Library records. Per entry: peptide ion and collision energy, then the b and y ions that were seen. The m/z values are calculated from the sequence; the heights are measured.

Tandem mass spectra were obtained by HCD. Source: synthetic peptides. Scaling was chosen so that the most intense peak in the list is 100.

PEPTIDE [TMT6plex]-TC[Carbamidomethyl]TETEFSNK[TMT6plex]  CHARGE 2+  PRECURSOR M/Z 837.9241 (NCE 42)
331.218 <77> (b1)
376.276 <100> (y1)
490.319 <46> (y2)
491.249 <63> (b2)
577.351 <66> (y3)
592.296 <33> (b3)
721.339 <96> (b4)
724.419 <42> (y4)
822.386 <50> (b5)
853.462 <20> (y5)
951.429 <73> (b6)
954.509 <27> (y6)
1098.497 <25> (b7)

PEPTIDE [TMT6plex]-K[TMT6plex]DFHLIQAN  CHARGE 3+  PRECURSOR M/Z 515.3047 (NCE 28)
133.061 <30> (y1)
204.098 <20> (y2)
332.156 <10> (y3)
351.731 <8> (b2++)
425.265 <3> (b3++)
445.241 <1> (y4)
493.795 <78> (b4++)
550.337 <96> (b5++)
558.325 <1> (y5)
606.879 <100> (b6++)
670.908 <48> (b7++)
702.455 <2> (b2)
706.427 <19> (b8++)

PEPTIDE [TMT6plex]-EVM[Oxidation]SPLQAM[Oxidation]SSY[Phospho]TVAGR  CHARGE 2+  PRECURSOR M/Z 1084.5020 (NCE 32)
175.119 <25> (y1)
232.140 <35> (y2)
303.178 <40> (y3)
359.213 <100> (b1)
402.246 <19> (y4)
458.281 <82> (b2)
503.294 <15> (y5)
605.317 <46> (b3)
692.349 <46> (b4)
738.831 <6> (y13++)
746.323 <8> (y6)
782.347 <4> (y14++)
789.401 <3> (b5)
833.355 <17> (y7)
902.485 <21> (b6)
920.387 <32> (y8)
1030.544 <49> (b7)
1067.423 <12> (y9)
1101.581 <21> (b8)
1138.460 <21> (y10)
1248.617 <9> (b9)
1379.603 <4> (y12)
1476.655 <25> (y13)
1563.687 <11> (y14)
1665.710 <3> (b12)
1710.723 <6> (y15)
1809.791 <3> (y16)

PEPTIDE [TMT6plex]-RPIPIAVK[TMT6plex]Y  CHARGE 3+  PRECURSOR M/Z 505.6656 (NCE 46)
182.081 <6> (y1)
193.639 <21> (b1++)
242.166 <18> (b2++)
298.708 <23> (b3++)
347.234 <97> (b4++)
386.271 <60> (b1)
403.776 <41> (b5++)
439.295 <38> (b6++)
483.324 <29> (b2)
488.829 <4> (b7++)
539.339 <100> (y2)
596.408 <26> (b3)
638.407 <37> (y3)
693.461 <9> (b4)
709.445 <64> (y4)
806.545 <22> (b5)
822.529 <12> (y5)
877.582 <33> (b6)
919.581 <12> (y6)
976.651 <8> (b7)
1129.718 <3> (y8)

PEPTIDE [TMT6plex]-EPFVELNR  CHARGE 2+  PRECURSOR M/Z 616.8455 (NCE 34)
175.119 <32> (y1)
289.162 <4> (y2)
359.213 <100> (b1)
402.246 <29> (y3)
437.743 <4> (y7++)
456.266 <3> (b2)
531.289 <4> (y4)
603.334 <16> (b3)
630.357 <5> (y5)
702.402 <18> (b4)
777.425 <3> (y6)
831.445 <35> (b5)
874.478 <73> (y7)
944.529 <7> (b6)
1058.572 <8> (b7)

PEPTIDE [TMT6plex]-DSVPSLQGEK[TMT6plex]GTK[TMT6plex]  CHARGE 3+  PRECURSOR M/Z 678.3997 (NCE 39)
345.197 <53> (b1)
376.276 <17> (y1)
432.229 <100> (b2)
446.305 <6> (y4++)
477.323 <7> (y2)
510.826 <2> (y5++)
531.298 <55> (b3)
534.345 <25> (y3)
539.337 <5> (y6++)
603.366 <4> (y7++)
628.350 <5> (b4)
659.908 <3> (y8++)
703.424 <3> (y9++)
715.382 <15> (b5)
750.427 <2> (b10++)
751.951 <16> (y10++)
801.485 <3> (y11++)
828.466 <6> (b6)
829.462 <3> (b12++)
891.603 <4> (y4)
956.525 <4> (b7)
1013.547 <2> (b8)
1020.645 <2> (y5)
1077.667 <9> (y6)
1142.589 <2> (b9)
1205.725 <2> (y7)
1318.809 <1> (y8)
1405.842 <2> (y9)
1502.894 <4> (y10)

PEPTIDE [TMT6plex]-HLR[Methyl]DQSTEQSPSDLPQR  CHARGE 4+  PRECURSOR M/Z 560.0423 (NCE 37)
175.119 <25> (y1)
200.619 <4> (y3++)
303.178 <5> (y2)
367.229 <5> (b1)
383.232 <7> (b4++)
400.230 <60> (y3)
406.717 <30> (y7++)
447.261 <10> (b5++)
490.777 <10> (b6++)
513.314 <55> (y4)
541.301 <31> (b7++)
605.823 <100> (b8++)
628.341 <23> (y5)
669.852 <77> (b9++)
713.368 <33> (b10++)
715.373 <39> (y6)
761.894 <4> (b11++)
812.426 <51> (y7)
862.924 <9> (b13++)
899.458 <10> (y8)
1210.638 <3> (b8)

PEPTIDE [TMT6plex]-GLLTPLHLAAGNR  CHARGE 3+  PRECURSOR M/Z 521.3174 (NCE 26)
175.119 <3> (y1)
346.183 <9> (y3)
369.704 <62> (y7++)
400.276 <2> (b2)
417.220 <24> (y4)
474.772 <21> (y9++)
481.305 <100> (b7++)
488.258 <87> (y5)
513.360 <10> (b3)
525.296 <2> (y10++)
537.847 <48> (b8++)
573.366 <24> (b9++)
601.342 <82> (y6)
608.884 <9> (b10++)
614.407 <38> (b4)
637.395 <2> (b11++)
694.417 <3> (b12++)
738.401 <27> (y7)
824.544 <69> (b6)
851.485 <4> (y8)
948.537 <5> (y9)

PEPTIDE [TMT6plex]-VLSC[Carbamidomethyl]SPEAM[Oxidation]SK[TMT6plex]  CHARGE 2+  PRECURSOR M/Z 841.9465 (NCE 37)
329.239 <100> (b1)
376.276 <37> (y1)
442.323 <57> (b2)
454.241 <2> (y6++)
463.308 <34> (y2)
529.355 <28> (b3)
610.343 <3> (y3)
681.380 <5> (y4)
689.385 <26> (b4)
776.417 <30> (b5)
907.476 <8> (y6)
994.508 <2> (y7)
1002.513 <14> (b7)
1073.550 <13> (b8)
1154.538 <2> (y8)
1220.585 <1> (b9)
1241.570 <3> (y9)
1307.617 <1> (b10)
1354.654 <2> (y10)

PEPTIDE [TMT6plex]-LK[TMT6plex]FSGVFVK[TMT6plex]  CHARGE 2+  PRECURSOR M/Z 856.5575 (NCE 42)
343.254 <40> (b1)
376.276 <100> (y1)
467.810 <2> (b4++)
475.344 <31> (y2)
496.321 <13> (b5++)
545.855 <16> (b6++)
619.389 <9> (b7++)
622.413 <31> (y3)
685.434 <7> (y8++)
700.512 <54> (b2)
721.481 <8> (y4)
778.502 <17> (y5)
847.581 <25> (b3)
865.534 <18> (y6)
934.613 <19> (b4)
991.634 <36> (b5)
1012.603 <14> (y7)
1090.703 <29> (b6)
1237.771 <22> (b7)
1336.839 <9> (b8)
1369.861 <6> (y8)

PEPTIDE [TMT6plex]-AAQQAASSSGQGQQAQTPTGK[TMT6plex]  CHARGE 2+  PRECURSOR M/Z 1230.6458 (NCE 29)
301.207 <9> (b1)
372.244 <6> (b2)
376.276 <13> (y1)
433.297 <14> (y2)
500.303 <14> (b3)
628.362 <27> (b4)
631.398 <100> (y4)
699.399 <20> (b5)
732.445 <41> (y5)
770.436 <33> (b6)
857.468 <15> (b7)
860.504 <13> (y6)
931.541 <19> (y7)
944.500 <13> (b8)
1031.532 <10> (b9)
1059.600 <13> (y8)
1216.612 <19> (b11)
1244.680 <15> (y10)
1401.692 <12> (b13)
1429.760 <11> (y12)
1529.751 <8> (b14)
1600.788 <14> (b15)
1603.824 <9> (y14)
1690.856 <14> (y15)
1728.846 <10> (b16)
1829.894 <17> (b17)
1832.930 <11> (y17)

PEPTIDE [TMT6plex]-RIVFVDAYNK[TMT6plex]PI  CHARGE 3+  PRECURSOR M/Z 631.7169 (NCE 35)
193.639 <2> (b1++)
229.155 <48> (y2)
299.716 <3> (b3++)
373.250 <9> (b4++)
386.271 <3> (b1)
422.784 <7> (b5++)
480.297 <100> (b6++)
515.816 <29> (b7++)
574.829 <4> (y8++)
586.413 <11> (y3)
597.348 <17> (b8++)
598.424 <2> (b3)
654.369 <18> (b9++)
700.456 <16> (y4)
745.492 <5> (b4)
754.440 <2> (y11++)
832.998 <22> (b10++)
844.561 <3> (b5)
863.519 <7> (y5)
934.556 <10> (y6)
959.588 <14> (b6)
1030.625 <7> (b7)
1049.583 <4> (y7)
1148.651 <2> (y8)
1193.688 <2> (b8)
1307.731 <2> (b9)

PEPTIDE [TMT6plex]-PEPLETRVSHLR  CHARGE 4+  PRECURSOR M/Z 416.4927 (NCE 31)
175.119 <26> (y1)
213.135 <1> (y3++)
288.203 <7> (y2)
290.175 <4> (y7+++)
327.223 <3> (b1)
333.189 <1> (y8+++)
384.235 <1> (y6++)
403.235 <13> (y10+++)
425.262 <5> (y3)
434.759 <45> (y7++)
456.266 <100> (b2)
499.281 <90> (y8++)
512.294 <7> (y4)
526.801 <2> (b7++)
553.318 <12> (b3)
555.823 <61> (y9++)
604.349 <40> (y10++)
611.362 <7> (y5)
619.851 <2> (b9++)
666.402 <4> (b4)
668.870 <2> (y11++)
795.445 <3> (b5)